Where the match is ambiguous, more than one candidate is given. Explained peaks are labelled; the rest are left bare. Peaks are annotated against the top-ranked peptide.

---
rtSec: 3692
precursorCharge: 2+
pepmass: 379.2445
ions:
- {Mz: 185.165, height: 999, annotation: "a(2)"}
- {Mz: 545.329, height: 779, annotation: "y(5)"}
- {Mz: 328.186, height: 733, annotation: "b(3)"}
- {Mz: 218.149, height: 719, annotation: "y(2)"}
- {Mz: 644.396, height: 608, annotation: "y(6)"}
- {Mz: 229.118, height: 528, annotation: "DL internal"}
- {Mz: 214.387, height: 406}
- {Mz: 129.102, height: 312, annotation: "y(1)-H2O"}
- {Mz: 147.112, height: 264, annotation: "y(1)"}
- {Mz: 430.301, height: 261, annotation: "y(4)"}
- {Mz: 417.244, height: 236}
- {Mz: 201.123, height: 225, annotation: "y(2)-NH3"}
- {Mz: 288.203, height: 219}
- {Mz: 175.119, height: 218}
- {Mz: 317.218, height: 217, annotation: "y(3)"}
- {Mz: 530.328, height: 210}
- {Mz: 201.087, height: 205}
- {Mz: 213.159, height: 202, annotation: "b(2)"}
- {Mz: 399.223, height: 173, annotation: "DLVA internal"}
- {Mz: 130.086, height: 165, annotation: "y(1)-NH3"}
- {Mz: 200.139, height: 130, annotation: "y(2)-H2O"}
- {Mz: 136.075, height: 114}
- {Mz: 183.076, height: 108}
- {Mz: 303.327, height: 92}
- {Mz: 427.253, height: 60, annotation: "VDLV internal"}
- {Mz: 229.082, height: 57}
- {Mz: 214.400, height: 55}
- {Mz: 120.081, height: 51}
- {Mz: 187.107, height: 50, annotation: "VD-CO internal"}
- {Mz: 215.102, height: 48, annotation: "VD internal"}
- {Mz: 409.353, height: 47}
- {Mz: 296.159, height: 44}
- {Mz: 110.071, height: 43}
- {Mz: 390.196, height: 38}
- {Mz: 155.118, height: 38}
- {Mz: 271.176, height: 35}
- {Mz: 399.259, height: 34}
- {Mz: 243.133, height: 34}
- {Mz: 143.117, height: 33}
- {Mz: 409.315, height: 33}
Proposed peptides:
1) IVDLVAK (very high)
Modifications: none | Formula: C35H64N8O10 | Intensity explained: 73% | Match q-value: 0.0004 | Protein match: Adenylosuccinate synthetase (purA, B9L6S4) | Protein positions: 18-24 | Precursor neutral mass: 756.474 Da | Stretches of unproven order: none

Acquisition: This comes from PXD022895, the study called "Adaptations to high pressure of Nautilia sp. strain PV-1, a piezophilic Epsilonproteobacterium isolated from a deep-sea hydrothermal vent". The sample is from Nautilia sp. PV-1. Recorded for this sample: strain: PV-1; material: cells; genome: NZ_CP026530. Digestion was done with trypsin. Instrument of acquisition: Q Exactive HF.